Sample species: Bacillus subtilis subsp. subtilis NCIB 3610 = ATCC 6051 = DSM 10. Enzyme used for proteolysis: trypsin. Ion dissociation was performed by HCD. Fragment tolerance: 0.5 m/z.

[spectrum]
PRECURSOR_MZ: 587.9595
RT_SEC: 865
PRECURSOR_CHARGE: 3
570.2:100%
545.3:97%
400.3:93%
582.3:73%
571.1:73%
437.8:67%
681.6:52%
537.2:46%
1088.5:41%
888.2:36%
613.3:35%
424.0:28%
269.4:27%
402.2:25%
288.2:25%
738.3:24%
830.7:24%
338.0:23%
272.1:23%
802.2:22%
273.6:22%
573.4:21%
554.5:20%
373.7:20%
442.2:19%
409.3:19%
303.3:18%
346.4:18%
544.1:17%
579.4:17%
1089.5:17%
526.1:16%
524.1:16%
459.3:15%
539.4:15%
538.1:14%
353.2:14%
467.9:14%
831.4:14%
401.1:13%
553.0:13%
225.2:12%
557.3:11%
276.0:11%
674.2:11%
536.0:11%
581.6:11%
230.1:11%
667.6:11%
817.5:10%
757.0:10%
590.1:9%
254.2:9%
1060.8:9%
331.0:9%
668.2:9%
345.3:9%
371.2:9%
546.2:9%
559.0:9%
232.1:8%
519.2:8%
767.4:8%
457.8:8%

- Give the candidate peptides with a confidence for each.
  TGEISREDAEHHPRK, probability 99%

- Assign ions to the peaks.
  m/z 400.3: y(3)
m/z 582.3: prec-18^3
m/z 437.8: y(7)^2
m/z 681.6: y(11)^2 or b(12)^2
m/z 537.2: y(4)
m/z 1088.5: b(10)
m/z 888.2: b(8)
m/z 613.3: b(11)^2
m/z 402.2: y(6)^2
m/z 288.2: b(3)
m/z 802.2: y(13)^2
m/z 554.5: y(14)^3
m/z 303.3: y(2)
m/z 1089.5: b(10) isotope
m/z 538.1: y(4) isotope
m/z 674.2: y(5)
m/z 519.2: y(4)-18